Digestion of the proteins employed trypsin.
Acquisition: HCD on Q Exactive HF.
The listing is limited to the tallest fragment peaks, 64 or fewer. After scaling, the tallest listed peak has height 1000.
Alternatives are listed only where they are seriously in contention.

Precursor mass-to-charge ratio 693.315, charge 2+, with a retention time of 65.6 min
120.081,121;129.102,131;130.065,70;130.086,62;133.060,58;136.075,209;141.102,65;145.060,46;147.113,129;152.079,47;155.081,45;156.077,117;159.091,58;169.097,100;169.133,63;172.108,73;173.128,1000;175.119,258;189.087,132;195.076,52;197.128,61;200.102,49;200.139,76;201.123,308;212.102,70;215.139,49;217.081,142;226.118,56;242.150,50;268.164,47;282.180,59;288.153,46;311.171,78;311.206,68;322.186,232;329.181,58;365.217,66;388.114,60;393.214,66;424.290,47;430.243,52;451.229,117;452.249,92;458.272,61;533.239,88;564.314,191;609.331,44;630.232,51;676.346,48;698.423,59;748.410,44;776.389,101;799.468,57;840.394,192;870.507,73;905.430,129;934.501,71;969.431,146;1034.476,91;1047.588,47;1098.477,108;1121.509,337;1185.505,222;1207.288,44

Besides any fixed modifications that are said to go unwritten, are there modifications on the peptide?
Yes, the peptide is modified: oxidation on M6.

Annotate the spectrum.
173.128 (a2), 1121.509 (y9-64), 201.123 (b2), 175.119 (y1), 322.186 (y2), 1185.505 (y9), 840.394 (y6), 564.314 (y4), 969.431 (y7), 217.081 (int SE), 189.087 (int SE-28), 905.430 (y7-64), 120.081 (immonium F), 451.229 (y3), 1098.477 (y8), 776.389 (y6-64), 1034.476 (y8-64), 288.153 (b3)

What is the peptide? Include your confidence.
1. SLSEEM(+15.99)ELEFR (99%)

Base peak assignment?
The peak at m/z 173.128 is a2: the first 2 residues (SL), charge 1+, minus CO.

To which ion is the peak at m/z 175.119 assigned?
The peak at m/z 175.119 comes from y1, that is, the last residue (R), charge 1+.